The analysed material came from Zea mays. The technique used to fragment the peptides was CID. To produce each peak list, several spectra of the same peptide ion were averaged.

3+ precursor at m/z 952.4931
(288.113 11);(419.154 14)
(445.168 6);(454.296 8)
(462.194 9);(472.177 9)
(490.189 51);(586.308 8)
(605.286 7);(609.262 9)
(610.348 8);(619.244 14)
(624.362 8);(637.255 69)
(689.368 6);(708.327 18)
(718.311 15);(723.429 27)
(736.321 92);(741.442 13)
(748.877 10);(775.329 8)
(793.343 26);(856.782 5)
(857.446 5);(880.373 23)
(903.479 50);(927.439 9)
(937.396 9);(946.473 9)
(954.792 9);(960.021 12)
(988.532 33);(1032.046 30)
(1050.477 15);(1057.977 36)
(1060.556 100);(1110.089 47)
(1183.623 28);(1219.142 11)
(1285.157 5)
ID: SAEMAFVGSGLPVLPVVEWDGKPIGDGK (prob. 0.90)
Formula: C130H203N31O39S
Calculated monoisotopic mass: 2854.4575 Da
Bonds covered: 11 of 27
Residues the ladder does not order: S1-E3, P12-L14, P15-K22, P23-K28
Identified fragments:
586.308	y6+
748.877	y14++
903.479	y17++
960.021	y18++
988.532	y19++
1032.046	y20++
1060.556	y21++
1110.089	y22++
1183.623	y23++
1219.142	y24++
856.782	y25+++
288.113	b3+
419.154	b4+
490.189	b5+
637.255	b6+
736.321	b7+
793.343	b8+
880.373	b9+
937.396	b10+
1050.477	b11+
472.177	b5-H2O+
619.244	b6-H2O+
718.311	b7-H2O+
775.329	b8-H2O+
462.194	a5+
609.262	a6+
708.327	a7+
946.473	prec-H2O+++